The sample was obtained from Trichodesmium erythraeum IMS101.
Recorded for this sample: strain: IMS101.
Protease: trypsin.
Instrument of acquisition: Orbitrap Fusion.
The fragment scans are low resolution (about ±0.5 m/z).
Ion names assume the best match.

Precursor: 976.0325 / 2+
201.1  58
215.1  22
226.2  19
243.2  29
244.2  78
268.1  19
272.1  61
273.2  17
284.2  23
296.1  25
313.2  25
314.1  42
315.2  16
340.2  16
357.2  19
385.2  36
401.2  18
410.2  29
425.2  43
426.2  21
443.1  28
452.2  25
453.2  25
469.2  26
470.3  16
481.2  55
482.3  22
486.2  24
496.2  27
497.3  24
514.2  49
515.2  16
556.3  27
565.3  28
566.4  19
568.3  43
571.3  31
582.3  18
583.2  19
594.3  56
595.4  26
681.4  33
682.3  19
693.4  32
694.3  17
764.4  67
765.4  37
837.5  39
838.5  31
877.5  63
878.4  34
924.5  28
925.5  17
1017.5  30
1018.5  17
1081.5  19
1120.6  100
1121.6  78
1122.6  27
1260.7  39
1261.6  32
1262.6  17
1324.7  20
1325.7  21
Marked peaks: 1120.6 [y11], 244.2 [y2], 1121.6 [y11 M+1], 514.2 [b5], 425.2 [b4-H2O], 314.1 [b3], 837.5 [y8], 243.2 [b2], 410.2 [y4-H2O], 924.5 [y9], 443.1 [b4], 496.2 [b5-H2O], 556.3 [y5], 296.1 [b3-H2O], 486.2 [a5], 215.1 [a2], 1324.7 [y13], 357.2 [y3], 925.5 [y9 M+1], 340.2 [y3-NH3], 515.2 [b5 M+1]
Call: ELAEAIGM[Oxidation]PVSPALQAIPK 99%
Mods: oxidation on M8; Formula: C87H147N21O27S; Calculated mass: 1950.0496 Da; Mass error: +0.4 ppm; Share of listed intensity explained: 37%; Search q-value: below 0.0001; Species: Trichodesmium erythraeum; Observed mass: 1950.050 Da; Residues whose order the peaks leave open: E1-L2, G7-M8, P9-V10, P12-L14, Q15-A16, P18-K19